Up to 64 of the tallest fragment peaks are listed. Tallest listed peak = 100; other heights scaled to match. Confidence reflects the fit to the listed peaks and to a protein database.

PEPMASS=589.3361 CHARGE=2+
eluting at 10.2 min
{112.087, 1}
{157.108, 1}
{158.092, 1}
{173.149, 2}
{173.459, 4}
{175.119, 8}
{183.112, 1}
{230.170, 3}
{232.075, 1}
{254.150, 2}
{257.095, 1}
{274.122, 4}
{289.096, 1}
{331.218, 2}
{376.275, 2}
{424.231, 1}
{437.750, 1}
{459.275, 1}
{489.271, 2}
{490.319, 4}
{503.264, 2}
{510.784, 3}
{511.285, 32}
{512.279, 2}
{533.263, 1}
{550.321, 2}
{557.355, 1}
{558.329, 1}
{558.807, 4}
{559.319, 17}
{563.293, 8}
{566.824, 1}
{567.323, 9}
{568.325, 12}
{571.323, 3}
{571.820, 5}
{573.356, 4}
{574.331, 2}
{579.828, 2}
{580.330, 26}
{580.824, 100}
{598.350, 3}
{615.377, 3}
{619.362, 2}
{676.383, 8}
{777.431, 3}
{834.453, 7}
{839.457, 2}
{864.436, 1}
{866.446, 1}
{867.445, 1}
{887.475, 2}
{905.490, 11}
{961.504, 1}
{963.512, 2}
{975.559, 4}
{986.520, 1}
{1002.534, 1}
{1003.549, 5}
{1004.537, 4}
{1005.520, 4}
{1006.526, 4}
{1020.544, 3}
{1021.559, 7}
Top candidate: [TMT6plex]-TQRPSGFR, highly likely
Mass error: +0.9 ppm | Share of listed intensity explained: 47% | Cleavages seen: 4 of 7 | Protein match: Interferon-inducible GTPase 5 (IRGC, Q6NXR0) | Taxon: Homo sapiens | Stretches of unproven order: P4-F7
Annotated peaks: imm(R-NH3) at 112.087, y1-H2O at 157.108, y1-NH3 at 158.092, y1 at 175.119, whole tag at 230.170, b1 at 331.218, y7++ at 424.231, b2 at 459.275, y5 at 563.293, p-H2O++ at 580.330, p-NH3++ at 580.824, b3-NH3 at 598.350, b3 at 615.377, b6-NH3 at 839.457, a7 at 975.559, b7-NH3 at 986.520, b7 at 1003.549

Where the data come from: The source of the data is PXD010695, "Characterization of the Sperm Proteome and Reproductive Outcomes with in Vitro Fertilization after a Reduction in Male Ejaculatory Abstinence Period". Organism(s): Homo sapiens. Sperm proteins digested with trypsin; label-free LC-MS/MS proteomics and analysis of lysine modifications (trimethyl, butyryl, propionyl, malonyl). Recorded for this sample: material: sperm from semen; clinical group: normal. Proteins were subjected to digestion with trypsin. The peptide ions were fragmented by HCD; the mass spectrometer was Orbitrap Fusion.